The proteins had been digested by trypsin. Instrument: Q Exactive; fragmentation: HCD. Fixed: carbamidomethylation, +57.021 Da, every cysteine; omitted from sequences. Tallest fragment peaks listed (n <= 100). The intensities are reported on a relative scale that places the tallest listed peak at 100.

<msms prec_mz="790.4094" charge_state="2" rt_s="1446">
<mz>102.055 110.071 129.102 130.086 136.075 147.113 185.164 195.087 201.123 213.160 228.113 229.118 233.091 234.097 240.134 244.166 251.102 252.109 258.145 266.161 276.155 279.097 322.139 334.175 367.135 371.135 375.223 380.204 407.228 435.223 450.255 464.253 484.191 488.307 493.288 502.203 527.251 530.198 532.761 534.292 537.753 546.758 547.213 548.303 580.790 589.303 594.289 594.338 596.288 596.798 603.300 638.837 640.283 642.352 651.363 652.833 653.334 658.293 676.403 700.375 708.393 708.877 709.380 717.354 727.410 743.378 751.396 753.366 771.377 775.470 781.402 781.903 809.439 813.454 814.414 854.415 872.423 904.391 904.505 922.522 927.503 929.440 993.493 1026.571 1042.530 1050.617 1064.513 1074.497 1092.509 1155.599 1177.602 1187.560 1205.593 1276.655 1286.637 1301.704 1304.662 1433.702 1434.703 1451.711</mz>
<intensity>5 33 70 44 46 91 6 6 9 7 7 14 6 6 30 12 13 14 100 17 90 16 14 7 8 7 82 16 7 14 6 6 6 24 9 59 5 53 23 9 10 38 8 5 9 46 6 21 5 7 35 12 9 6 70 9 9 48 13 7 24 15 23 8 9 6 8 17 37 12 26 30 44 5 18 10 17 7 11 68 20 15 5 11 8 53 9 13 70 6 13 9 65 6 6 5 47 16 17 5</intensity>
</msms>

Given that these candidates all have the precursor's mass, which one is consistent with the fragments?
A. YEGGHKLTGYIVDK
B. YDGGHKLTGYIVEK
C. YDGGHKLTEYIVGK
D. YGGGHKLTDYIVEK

B, YDGGHKLTGYIVEK.

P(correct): 99%
Ions assigned:
| m/z | ion |
|---|---|
| 102.055 | imm. E |
| 110.071 | imm. H |
| 129.102 | y1-H2O |
| 130.086 | y1-NH3 |
| 136.075 | imm. Y |
| 147.113 | y1 |
| 185.164 | IV-CO internal |
| 195.087 | GH internal |
| 201.123 | VE-CO internal |
| 213.160 | IV internal |
| 229.118 | VE internal |
| 251.102 | a2 |
| 252.109 | GGH internal |
| 258.145 | y2-H2O |
| 266.161 | HK internal |
| 276.155 | y2 |
| 279.097 | b2 |
| 322.139 | TGY internal |
| 334.175 | GYI internal |
| 367.135 | DGGH internal |
| 375.223 | y3 |
| 380.204 | GGHK internal |
| 435.223 | LTGY internal |
| 488.307 | y4 |
| 502.203 | a5 |
| 530.198 | b5 |
| 537.753 | b10-H2O++ |
| 546.758 | b10++ |
| 594.289 | b11-H2O++ |
| 594.338 | y10++ |
| 603.300 | b11++ |
| 640.283 | b6-H2O |
| 642.352 | y12-H2O++ |
| 651.363 | y5 |
| 652.833 | b12++ |
| 653.334 | b12++ isotope |
| 658.293 | b6 |
| 708.393 | y6 |
| 708.877 | y13++ |
| 709.380 | y13++ isotope |
| 717.354 | b13++ |
| 743.378 | a7 |
| 753.366 | b7-H2O |
| 771.377 | b7 |
| 781.402 | precursor-H2O++ |
| 781.903 | precursor-H2O++ isotope |
| 809.439 | y7 |
| 854.415 | b8-H2O |
| 872.423 | b8 |
| 904.505 | y8-H2O |
| 922.522 | y8 |
| 929.440 | b9 |
| 1050.617 | y9 |
| 1064.513 | a10 |
| 1074.497 | b10-H2O |
| 1092.509 | b10 |
| 1177.602 | a11 |
| 1205.593 | b11 |
| 1304.662 | b12 |
| 1433.702 | b13 |
| 1434.703 | b13 isotope |